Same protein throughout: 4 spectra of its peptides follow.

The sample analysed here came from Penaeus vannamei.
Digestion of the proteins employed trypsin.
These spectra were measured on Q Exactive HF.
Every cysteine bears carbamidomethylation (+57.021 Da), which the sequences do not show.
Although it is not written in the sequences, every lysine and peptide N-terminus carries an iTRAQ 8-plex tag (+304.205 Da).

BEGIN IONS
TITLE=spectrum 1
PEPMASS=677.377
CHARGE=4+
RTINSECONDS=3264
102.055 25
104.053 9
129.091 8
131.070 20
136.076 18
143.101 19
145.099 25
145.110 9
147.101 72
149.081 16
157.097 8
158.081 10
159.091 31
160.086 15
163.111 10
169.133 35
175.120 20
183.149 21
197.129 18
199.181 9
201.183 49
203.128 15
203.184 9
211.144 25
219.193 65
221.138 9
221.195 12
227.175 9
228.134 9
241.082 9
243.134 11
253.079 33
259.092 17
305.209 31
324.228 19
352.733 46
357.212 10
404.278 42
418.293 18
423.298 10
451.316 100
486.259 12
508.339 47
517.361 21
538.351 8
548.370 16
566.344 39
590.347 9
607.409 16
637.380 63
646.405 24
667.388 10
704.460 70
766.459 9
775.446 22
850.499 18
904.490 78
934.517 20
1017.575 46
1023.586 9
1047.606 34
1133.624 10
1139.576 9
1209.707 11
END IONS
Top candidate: VLEEELPILVQCEGGVADK [very strong, 99%]
Peak assignments:
451.32	y1
904.49	b5
637.38	y3
1017.58	b6
404.28	b1
566.34	y2
305.21	tag ion
102.06	imm(E)
646.41	b3
775.45	b4
517.36	b2
324.23	int(LPI)
1209.71	b8-18
423.30	int(PILV)
228.13	int(GVA)

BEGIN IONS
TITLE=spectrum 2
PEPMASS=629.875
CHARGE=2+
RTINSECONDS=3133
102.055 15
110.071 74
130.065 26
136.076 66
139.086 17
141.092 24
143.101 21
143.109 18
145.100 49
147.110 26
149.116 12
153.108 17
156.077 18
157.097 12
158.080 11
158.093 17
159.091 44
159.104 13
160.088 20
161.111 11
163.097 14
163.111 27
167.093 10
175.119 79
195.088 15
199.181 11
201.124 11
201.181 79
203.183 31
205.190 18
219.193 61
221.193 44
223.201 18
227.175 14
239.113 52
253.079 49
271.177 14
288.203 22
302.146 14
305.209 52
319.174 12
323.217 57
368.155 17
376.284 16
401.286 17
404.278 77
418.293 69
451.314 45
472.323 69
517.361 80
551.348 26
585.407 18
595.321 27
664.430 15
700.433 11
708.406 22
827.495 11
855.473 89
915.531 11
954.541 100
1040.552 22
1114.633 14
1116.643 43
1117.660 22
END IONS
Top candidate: VFIYLGSR [very strong, 99%]
Peak assignments:
855.47	y7
175.12	y1
404.28	b1
136.08	imm(Y)
595.32	y5
551.35	b2
708.41	y6
158.09	y1-17
376.28	a1
664.43	b3
302.15	y3-17
319.17	y3
827.50	b4

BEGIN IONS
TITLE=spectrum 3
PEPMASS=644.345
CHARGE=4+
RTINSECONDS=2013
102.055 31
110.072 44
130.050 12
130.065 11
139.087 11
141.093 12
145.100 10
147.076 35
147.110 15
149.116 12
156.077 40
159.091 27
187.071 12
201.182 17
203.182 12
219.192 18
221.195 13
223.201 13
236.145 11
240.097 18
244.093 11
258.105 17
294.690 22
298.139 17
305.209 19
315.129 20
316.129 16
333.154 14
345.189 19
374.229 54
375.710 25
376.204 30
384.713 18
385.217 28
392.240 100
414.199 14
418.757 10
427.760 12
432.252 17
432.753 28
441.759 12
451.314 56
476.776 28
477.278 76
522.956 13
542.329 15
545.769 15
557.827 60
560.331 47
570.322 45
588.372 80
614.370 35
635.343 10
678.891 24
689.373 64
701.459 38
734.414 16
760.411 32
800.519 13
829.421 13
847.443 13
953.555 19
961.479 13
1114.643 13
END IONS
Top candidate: SPAEASNEQELGEQVIHK [very strong, 99%]
Peak assignments:
392.24	b1
588.37	y2
689.37	b4
557.83	y7^2
451.31	y1
560.33	b3
110.07	imm(H)
701.46	y3
614.37	y8^2
760.41	b5
102.06	imm(E)
678.89	y9^2
294.69	y2^2
315.13	int(GEQ)
305.21	tag ion
240.10	int(EQ-18)
298.14	int(PAE)
258.11	int(EQ)
734.41	y10-17^2
542.33	b3-18
829.42	b6-18
847.44	b6
961.48	b7
1114.64	y7
800.52	y4
187.07	int(GE)
244.09	int(NE)

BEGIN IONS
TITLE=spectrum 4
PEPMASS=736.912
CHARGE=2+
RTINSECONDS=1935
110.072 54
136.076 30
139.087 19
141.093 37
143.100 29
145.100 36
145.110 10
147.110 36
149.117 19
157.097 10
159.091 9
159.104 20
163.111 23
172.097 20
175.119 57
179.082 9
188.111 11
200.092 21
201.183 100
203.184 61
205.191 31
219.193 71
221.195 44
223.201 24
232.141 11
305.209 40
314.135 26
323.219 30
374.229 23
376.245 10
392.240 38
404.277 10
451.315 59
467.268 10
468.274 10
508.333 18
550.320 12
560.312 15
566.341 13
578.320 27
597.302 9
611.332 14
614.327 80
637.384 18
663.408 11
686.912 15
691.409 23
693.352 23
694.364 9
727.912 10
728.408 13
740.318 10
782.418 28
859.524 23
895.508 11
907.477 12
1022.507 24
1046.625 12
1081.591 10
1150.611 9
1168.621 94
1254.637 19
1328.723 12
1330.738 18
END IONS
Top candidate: SWISEDK [strong, 95%]
Peak assignments:
451.32	y1
305.21	tag ion
392.24	b1
782.42	y4
578.32	b2
1022.51	b6
691.41	b3
560.31	b2-18
728.41	prec-17^2
566.34	y2
550.32	a2
907.48	b5
663.41	a3
895.51	y5
1081.59	y6
727.91	prec-18^2
159.09	imm(W)

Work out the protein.
Integrin alpha 8 (C7M84_014185, A0A3R7QHL0).

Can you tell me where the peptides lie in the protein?
SWISEDK (121-127), VFIYLGSR (451-458), VLEEELPILVQCEGGVADK (656-674), SPAEASNEQELGEQVIHK (835-852).

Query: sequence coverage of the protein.
They cover 6% of the protein, 52 of its 929 residues.